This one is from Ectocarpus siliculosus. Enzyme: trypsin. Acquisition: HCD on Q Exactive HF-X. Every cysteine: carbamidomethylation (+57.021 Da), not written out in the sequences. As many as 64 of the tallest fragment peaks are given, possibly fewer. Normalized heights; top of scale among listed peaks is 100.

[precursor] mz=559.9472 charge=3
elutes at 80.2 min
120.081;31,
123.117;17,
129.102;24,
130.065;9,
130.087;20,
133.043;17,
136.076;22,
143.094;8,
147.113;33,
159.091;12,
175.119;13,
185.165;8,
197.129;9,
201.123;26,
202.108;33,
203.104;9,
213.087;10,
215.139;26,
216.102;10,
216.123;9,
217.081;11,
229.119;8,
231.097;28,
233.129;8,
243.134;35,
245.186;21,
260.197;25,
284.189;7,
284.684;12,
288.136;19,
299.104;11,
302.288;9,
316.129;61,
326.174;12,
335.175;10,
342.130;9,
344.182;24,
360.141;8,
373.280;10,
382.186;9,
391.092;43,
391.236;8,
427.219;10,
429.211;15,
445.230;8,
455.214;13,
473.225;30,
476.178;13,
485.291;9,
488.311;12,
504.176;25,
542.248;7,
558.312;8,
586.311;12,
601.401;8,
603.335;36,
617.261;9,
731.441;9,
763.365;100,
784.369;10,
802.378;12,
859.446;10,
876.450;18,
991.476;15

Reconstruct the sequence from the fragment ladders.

A neutral mass of 1676.820 Da follows from the precursor at m/z 559.9472 with charge 3+.

y series, reading in from the C-terminus, initial value water plus a proton (19.018):
y1 147.113: +128.095 = K
y2 260.197: +113.084 = L/I
y3 373.280: +113.083 = L/I
y4 488.311: +115.031 = D
y5 603.335: +115.024 = D
y6 763.365: +160.030 = C(+57.02)
y7 876.450: +113.085 = L/I
y8 991.476: +115.026 = D
Gap between the last y ion and the whole peptide (MH+): 686.35 = a gap (residues unknown)

b ladder, read from the N-terminal end, beginning with a proton (1.007):
b2 243.134: +242.127 = possibly E + L/I, or K + N
b3 344.182: +101.048 = T
b4 473.225: +129.043 = E
b5 586.311: +113.086 = L/I
b7 802.378: +216.067 = possibly D + T, or E + S

Given the precursor mass, the b ion at 586.311 and the y ion at 991.476 break bonds that are 101.05 apart: T

These steps get as far as <242.127>TELTDLCDDLLK, leaving the gaps open. Mass does not tell L from I, so L stands for either.

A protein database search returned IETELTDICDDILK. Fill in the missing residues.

- IE: calculated 242.127, observed 242.127
Total: 1676.818 Da calculated, 1676.820 Da from the precursor.

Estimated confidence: very high
Annotated peaks: y1-18 (129.102) | y1-17 (130.087) | immonium C(cam) (133.043) | y1 (147.113) | DI-28 internal (201.123) | ET-28 internal (203.104) | ET-18 internal (213.087) | a2 (215.139) | TD internal (217.081) | DI internal (229.119) | ET internal (231.097) | b2 (243.134) | y2 (260.197) | b3-18 (326.174) | ETE-18 internal (342.130) | b3 (344.182) | ETE internal (360.141) | y3 (373.280) | y6^2 (382.186) | CDD internal (391.092) | a4 (445.230) | b4-18 (455.214) | b4 (473.225) | y4 (488.311) | DICD internal (504.176) | a5 (558.312) | b5 (586.311) | y5 (603.335) | y6 (763.365) | b7-18 (784.369) | b7 (802.378) | y7 (876.450) | y8 (991.476)